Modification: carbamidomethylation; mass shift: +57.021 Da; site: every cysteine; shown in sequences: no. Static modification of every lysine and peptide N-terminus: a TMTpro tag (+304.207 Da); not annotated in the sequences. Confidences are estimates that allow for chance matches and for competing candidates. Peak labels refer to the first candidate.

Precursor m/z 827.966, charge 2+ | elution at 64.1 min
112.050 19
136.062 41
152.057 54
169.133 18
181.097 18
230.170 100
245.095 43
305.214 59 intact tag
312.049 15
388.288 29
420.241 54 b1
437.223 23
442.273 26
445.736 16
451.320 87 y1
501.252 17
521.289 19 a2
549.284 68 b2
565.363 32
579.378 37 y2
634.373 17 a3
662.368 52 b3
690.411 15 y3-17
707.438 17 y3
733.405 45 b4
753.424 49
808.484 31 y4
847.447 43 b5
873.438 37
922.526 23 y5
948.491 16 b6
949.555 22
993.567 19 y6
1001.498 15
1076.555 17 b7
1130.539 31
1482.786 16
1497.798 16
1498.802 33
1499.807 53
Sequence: DELANTQQK
Certainty: near certain
Could also be: -
Chemical formula: C58[13C]14H121N15[15N]4O24; Theoretical neutral mass: 1653.9183 Da; Share of listed intensity explained: 46%; Cleavages seen: 8 of 8; Source protein: Kinesin light chain 1 (KLC1, Q07866); Location: 122-130; Precursor neutral mass: 1653.917 Da

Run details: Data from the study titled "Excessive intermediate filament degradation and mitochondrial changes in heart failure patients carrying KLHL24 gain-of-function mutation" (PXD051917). The origin of the sample is Homo sapiens. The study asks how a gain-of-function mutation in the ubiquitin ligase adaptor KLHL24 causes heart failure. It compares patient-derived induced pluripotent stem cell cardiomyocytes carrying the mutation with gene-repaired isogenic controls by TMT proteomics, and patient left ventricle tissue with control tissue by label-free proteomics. Proteolysis: trypsin. The measurements used Orbitrap Exploris 480 as the mass spectrometer and HCD for fragmentation.